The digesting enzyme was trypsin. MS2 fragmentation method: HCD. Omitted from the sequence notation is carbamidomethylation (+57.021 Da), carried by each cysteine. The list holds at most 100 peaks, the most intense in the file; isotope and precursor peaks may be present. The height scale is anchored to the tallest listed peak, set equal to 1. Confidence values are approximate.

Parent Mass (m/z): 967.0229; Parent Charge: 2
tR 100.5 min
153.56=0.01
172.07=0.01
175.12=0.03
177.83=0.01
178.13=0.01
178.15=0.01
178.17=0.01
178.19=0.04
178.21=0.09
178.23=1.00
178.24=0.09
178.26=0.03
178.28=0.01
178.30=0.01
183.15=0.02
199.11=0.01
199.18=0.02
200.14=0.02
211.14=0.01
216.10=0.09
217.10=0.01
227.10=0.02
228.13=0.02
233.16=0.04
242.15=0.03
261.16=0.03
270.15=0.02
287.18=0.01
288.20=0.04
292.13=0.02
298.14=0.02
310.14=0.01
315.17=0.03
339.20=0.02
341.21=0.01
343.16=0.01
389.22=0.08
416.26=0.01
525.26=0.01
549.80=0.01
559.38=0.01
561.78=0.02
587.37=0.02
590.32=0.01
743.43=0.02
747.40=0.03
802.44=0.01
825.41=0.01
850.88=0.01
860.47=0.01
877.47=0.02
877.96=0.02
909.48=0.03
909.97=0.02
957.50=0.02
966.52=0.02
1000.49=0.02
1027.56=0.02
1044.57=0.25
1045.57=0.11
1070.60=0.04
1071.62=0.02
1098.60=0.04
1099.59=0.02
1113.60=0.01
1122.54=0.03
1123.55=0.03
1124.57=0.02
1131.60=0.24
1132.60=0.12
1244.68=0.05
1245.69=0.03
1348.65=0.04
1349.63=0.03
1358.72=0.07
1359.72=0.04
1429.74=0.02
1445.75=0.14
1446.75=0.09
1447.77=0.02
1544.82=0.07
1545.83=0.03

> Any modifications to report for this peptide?
No.

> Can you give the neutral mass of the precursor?
Neutral mass = 2 × (m/z − 1.00728) = 1932.031 Da.

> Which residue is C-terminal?
Arginine (R)

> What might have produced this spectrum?
#1 FLQVSNLSPSLTTEQLR, 0.99

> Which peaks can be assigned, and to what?
175.12 → y1
288.20 → y2
416.26 → y3
747.40 → y6
860.47 → y7
1044.57 → y9
1131.60 → y10
1244.68 → y11
1358.72 → y12
1445.75 → y13
1544.82 → y14
261.16 → b2
389.22 → b3
802.44 → b7
1113.60 → y10-H2O
233.16 → a2
315.17 → internal QVS
341.21 → internal LQV
1045.57 → y9 M+1
1132.60 → y10 M+1
1245.69 → y11 M+1
1359.72 → y12 M+1
1446.75 → y13 M+1
1545.83 → y14 M+1

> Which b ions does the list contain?
b2, b3 and b7.